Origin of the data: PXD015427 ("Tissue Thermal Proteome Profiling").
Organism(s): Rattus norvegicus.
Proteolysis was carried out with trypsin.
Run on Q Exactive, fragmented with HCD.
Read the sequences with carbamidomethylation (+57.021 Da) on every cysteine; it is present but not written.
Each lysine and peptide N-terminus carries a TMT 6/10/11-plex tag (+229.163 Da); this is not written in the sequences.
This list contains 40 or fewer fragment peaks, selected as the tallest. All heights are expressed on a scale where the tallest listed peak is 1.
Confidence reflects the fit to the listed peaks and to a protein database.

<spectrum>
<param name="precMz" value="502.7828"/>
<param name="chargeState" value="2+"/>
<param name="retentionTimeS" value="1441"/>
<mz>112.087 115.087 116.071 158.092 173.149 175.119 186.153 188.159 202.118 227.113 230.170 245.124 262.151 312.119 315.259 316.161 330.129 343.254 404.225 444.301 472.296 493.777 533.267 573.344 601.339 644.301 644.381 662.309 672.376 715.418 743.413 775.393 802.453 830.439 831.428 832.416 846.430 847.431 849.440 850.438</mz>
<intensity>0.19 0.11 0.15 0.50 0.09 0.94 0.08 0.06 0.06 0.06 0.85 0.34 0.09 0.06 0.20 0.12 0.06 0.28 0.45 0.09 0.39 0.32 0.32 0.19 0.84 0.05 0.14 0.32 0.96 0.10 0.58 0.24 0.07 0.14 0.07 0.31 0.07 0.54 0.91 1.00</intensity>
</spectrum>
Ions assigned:
- y1 +R, 175.119
- y2 +S, 262.151
- y4 +AA, 404.225
- y5 +E, 533.267
- y6 +E, 662.309
- b1 +L, 343.254
- b2 +E, 472.296
- b3 +E, 601.339
- b4 +A, 672.376
- b5 +A, 743.413
- b6 +S, 830.439
- y1-NH3, 158.092
- y2-NH3, 245.124
- y3-NH3, 316.161
- y6-H2O, 644.301
- a1, 315.259
- a2, 444.301
- a3, 573.344
- a4, 644.381
- a5, 715.418
- a6, 802.453
- precursor-H2O++, 493.777
- EEA-H2O internal, 312.119
- EEA internal, 330.129
- Imm-R-NH3, 112.087
- whole tag, 230.170
Rank 1: LEEAASR 99%
PTMs: only the fixed ones
Elemental formula: C39[13C]4H74N11[15N]O15
Precursor mass error: +0.9 ppm
Intensity explained: 70%
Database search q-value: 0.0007
Order taken from the database: none